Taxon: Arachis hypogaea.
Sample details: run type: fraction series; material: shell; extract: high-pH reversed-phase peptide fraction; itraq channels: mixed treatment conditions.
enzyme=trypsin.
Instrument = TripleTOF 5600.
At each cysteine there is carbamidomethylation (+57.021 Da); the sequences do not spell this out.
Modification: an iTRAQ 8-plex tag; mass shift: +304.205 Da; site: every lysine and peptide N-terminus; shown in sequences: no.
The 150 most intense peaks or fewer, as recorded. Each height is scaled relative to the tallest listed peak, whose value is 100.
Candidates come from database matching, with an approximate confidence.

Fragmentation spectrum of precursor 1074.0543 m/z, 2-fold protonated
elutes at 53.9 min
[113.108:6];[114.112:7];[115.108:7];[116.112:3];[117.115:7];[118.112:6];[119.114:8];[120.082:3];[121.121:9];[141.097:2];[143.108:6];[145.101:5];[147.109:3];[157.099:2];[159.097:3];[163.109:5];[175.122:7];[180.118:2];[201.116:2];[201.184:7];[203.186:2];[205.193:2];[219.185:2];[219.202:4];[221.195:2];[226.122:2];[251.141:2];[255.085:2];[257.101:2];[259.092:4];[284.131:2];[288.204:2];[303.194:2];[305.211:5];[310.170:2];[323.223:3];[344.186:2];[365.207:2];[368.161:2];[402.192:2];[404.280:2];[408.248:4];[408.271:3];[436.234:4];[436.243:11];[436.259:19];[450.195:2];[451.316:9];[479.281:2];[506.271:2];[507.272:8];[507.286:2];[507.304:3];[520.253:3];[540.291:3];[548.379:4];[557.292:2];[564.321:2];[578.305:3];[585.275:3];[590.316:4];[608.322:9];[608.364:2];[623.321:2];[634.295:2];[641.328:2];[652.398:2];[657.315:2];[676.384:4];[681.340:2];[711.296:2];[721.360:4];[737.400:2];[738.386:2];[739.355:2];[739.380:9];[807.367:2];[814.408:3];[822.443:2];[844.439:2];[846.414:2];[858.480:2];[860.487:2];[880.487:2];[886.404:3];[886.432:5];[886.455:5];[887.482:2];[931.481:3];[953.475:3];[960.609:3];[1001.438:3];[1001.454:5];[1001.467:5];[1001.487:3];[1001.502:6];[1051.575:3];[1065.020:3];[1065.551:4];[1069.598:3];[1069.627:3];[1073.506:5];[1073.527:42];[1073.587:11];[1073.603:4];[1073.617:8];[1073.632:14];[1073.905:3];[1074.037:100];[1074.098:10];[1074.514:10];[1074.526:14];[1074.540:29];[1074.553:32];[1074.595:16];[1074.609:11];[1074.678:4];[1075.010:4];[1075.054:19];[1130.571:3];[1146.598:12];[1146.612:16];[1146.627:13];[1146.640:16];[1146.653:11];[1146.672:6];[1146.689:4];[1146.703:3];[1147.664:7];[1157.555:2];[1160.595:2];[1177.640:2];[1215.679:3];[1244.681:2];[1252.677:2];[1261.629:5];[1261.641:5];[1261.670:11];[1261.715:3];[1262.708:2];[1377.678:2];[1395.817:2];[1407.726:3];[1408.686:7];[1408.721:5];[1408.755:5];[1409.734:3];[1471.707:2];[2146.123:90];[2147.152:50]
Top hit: MATMFN[+0.9840]GVTNVVAMSLR
Confidence: 99%
Alternatives: -
Modifications: deamidation on N6
Chemical formula: C85[13C]7H155N24[15N]O27S3
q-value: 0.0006
Observed mass: 2146.094 Da
Order not shown by the fragments: T3-M4, G7-V8, T9-V11, V12-A13, M14-S15
Fragment annotation: 436.259 (b1+) | 1146.627 (y11+) | 1261.670 (y12+) | 436.243 (y8-H2O++) | 739.380 (b4+) | 121.121 (tag reporter) | 119.114 (tag reporter) | 175.122 (y1+) | 115.108 (tag reporter) | 114.112 (tag reporter) | 117.115 (tag reporter) | 118.112 (tag reporter) | 113.108 (tag reporter) | 305.211 (whole tag) | 886.455 (b5+) | 1408.721 (y13+) | 1001.467 (b6+) | 1065.551 (precursor-NH3++) | 721.360 (b4-H2O+) | 590.316 (b3-H2O+) | 676.384 (y6+) | 116.112 (tag reporter) | 1409.734 (y13+ isotope) | 506.271 (y4+) | 1471.707 (b11+) | 288.204 (y2+) | 507.286 (b2+) | 1157.555 (b8+)